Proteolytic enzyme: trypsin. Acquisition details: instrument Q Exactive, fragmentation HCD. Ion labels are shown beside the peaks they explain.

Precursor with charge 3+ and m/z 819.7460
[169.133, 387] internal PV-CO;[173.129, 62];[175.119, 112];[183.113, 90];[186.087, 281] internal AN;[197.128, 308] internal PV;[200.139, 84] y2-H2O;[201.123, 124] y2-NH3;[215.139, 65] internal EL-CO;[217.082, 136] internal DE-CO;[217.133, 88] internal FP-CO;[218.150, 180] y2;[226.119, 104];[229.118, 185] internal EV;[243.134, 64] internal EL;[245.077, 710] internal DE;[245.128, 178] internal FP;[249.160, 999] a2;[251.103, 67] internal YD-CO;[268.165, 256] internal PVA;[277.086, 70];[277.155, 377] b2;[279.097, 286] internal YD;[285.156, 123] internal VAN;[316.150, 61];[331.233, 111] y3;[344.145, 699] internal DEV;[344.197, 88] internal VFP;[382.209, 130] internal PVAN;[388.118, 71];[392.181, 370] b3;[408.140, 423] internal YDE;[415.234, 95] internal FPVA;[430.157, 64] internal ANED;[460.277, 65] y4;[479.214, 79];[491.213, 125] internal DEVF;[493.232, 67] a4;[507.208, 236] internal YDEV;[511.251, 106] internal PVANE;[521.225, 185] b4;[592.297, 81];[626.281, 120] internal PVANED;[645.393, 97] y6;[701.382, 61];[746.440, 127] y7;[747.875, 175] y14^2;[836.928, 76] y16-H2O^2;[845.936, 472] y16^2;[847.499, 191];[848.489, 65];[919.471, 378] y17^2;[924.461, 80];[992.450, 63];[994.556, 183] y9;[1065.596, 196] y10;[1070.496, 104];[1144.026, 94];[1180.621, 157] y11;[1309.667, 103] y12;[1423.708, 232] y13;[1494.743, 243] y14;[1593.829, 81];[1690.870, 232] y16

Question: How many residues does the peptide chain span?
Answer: 22 residues in total.

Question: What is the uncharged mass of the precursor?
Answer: 2456.216 Da, from (m/z − 1.00728) × 3.

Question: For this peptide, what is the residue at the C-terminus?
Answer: K = lysine.

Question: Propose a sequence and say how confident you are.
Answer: IYDEVFPVANEDAFTTGKELAK
Conf.: secure

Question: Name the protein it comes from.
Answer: cysteine synthase (cysK, C7GAZ8), residues 239 to 260.